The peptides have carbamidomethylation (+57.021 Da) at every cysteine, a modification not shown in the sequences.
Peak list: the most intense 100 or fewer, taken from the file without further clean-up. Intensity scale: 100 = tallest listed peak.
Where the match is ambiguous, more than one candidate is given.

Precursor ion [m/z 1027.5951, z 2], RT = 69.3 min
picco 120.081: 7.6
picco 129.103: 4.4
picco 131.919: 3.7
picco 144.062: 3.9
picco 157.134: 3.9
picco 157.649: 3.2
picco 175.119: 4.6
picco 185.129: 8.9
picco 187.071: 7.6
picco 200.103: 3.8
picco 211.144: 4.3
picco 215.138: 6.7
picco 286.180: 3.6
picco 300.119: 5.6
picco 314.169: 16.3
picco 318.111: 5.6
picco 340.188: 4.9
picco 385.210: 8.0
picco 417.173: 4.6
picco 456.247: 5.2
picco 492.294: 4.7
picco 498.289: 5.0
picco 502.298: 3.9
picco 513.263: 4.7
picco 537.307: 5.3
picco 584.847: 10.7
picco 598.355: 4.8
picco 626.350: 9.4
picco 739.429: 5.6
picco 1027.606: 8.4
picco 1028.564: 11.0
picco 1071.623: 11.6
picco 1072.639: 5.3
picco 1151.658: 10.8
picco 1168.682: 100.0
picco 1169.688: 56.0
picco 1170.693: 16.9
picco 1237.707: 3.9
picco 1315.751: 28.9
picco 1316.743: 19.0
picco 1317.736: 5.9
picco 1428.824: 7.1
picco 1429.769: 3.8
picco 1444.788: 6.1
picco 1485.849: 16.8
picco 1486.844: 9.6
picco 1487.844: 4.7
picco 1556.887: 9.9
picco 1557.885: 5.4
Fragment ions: y11 = 1168.682 | y11 M+1 = 1169.688 | y12 = 1315.751 | y11 M+2 = 1170.693 | y14 = 1485.849 | b3 = 314.169 | y10 = 1071.623 | y11-NH3 = 1151.658 | y11++ = 584.847 | y15 = 1556.887 | y14 M+1 = 1486.844 | b7 = 626.350 | b2 = 185.129 | Imm-F = 120.081 | y13 = 1428.824 | b8 = 739.429 | y15 M+1 = 1557.885 | b5 = 498.289 | a7 = 598.355 | y4 = 492.294 | y14 M+2 = 1487.844 | y1 = 175.119 | a2 = 157.134 | internal AAG = 200.103 | a3 = 286.180
Proposed peptides:
#1 LAELAAGLFPPGVLNVLFGR [secure]
Modified residues: none
Calculated monoisotopic mass: 2053.1724 Da
Share of listed intensity explained: 72%
Bond coverage: 10 of 19
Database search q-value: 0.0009
Neutral mass: 2053.176 Da
Order not shown by the fragments: L1-A2, L4-A5, P11-V16, L17-G19

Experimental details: Digestion was done with trypsin. MS2 spectra: HCD, acquired on Q Exactive.